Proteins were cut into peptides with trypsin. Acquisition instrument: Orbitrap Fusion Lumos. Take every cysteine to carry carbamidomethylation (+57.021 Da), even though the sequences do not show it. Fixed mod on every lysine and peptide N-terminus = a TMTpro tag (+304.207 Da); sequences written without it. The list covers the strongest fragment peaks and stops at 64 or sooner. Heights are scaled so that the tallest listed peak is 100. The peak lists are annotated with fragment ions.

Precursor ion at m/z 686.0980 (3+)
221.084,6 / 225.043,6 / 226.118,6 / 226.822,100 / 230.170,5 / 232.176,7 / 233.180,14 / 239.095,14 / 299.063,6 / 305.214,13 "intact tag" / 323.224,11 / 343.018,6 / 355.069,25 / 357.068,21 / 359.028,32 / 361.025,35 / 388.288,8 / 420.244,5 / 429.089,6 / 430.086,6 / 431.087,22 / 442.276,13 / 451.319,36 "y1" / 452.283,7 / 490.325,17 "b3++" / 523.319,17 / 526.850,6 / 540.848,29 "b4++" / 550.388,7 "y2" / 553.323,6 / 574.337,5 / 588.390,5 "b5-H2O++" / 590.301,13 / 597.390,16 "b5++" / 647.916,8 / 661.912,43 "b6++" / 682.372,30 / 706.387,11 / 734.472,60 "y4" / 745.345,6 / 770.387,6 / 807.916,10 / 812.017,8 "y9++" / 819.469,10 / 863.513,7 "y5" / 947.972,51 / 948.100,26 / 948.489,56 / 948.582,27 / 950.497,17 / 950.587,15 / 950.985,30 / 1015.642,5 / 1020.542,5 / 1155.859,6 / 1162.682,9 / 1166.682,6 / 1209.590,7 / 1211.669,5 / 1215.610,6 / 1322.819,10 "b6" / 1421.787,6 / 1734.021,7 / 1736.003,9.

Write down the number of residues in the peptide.
The peptide has 10 residues.

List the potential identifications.
EKLTIEPSVK
Probability: 99%

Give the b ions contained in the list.
b3, b4, b5 and b6.

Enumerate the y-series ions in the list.
y1, y2, y4, y5 and y9.

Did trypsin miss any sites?
Yes, 1; the enzyme did not cut after K2.